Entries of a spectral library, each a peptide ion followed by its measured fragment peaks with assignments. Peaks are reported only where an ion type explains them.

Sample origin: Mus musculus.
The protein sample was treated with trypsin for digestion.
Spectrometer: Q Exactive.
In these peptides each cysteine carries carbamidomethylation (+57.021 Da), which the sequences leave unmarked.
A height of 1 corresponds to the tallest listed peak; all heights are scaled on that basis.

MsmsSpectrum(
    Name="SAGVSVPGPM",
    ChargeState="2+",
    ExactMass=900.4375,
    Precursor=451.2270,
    productMz=[127.087, 131.082, 155.082, 159.077, 216.098, 247.111, 304.133, 401.185],
    abundance=[0.19, 0.64, 0.23, 0.32, 0.33, 1.00, 0.34, 0.37],
    ann=["int. PG-CO", "a2", "int. PG", "b2", "b3", "y2", "y3", "y4"]
)
Confidence: high